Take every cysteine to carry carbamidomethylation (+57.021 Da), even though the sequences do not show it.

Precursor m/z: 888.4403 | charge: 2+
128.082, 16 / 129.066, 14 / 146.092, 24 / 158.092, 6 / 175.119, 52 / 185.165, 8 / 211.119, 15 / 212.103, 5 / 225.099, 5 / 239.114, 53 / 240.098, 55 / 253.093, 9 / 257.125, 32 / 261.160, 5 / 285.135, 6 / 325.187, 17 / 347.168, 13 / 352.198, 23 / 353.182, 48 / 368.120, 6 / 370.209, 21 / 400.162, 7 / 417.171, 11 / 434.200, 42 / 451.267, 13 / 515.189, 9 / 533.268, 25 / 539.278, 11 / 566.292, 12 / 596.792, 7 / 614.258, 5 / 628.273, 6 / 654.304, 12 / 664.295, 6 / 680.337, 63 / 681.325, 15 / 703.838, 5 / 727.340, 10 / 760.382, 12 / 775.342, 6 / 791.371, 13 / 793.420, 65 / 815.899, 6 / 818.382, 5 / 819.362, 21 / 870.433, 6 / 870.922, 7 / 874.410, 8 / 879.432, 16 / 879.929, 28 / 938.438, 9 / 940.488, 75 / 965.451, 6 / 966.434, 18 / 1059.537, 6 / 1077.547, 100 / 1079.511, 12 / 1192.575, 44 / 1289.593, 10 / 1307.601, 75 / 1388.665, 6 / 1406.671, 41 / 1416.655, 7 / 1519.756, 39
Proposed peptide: QQLVDDHFLFVSGDR
Conf.: very high
Calculated monoisotopic mass: 1774.8638 Da
Precursor error: +1.2 ppm
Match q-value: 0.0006
Neutral mass: 1774.866 Da
Order not shown by the fragments: G13-D14
Assigned peaks:
| m/z | ion |
|---|---|
| 158.092 | y1-NH3+ |
| 175.119 | y1+ |
| 225.099 | internal DH-CO |
| 239.114 | b2-H2O+ |
| 240.098 | b2-NH3+ |
| 253.093 | internal DH |
| 257.125 | b2+ |
| 261.160 | internal FL |
| 285.135 | internal HF |
| 347.168 | y3+ |
| 352.198 | b3-H2O+ |
| 353.182 | b3-NH3+ |
| 368.120 | internal DDH |
| 370.209 | b3+ |
| 400.162 | internal DHF |
| 417.171 | y4-NH3+ |
| 434.200 | y4+ |
| 451.267 | b4-H2O+ |
| 515.189 | internal DDHF |
| 533.268 | y5+ |
| 539.278 | y9++ |
| 566.292 | b5-H2O+ |
| 596.792 | y10++ |
| 654.304 | y11++ |
| 680.337 | y6+ |
| 681.325 | b6-H2O+ |
| 703.838 | y12++ |
| 760.382 | y13++ |
| 793.420 | y7+ |
| 815.899 | y14-NH3++ |
| 818.382 | b7-H2O+ |
| 819.362 | b7-NH3+ |
| 879.432 | parent-H2O++ |
| 879.929 | parent-NH3++ |
| 940.488 | y8+ |
| 965.451 | b8-H2O+ |
| 966.434 | b8-NH3+ |
| 1059.537 | y9-H2O+ |
| 1077.547 | y9+ |
| 1079.511 | b9-NH3+ |
| 1192.575 | y10+ |
| 1289.593 | y11-H2O+ |
| 1307.601 | y11+ |
| 1388.665 | y12-H2O+ |
| 1406.671 | y12+ |
| 1519.756 | y13+ |

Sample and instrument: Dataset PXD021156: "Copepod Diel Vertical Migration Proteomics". The sample: organism: Pleuromamma xiphias; material: whole body (single copepod); setting: open ocean, subtropical Atlantic, plankton tow. The proteins underwent trypsin digestion. The peptide ions were fragmented by HCD; the mass spectrometer was Q Exactive.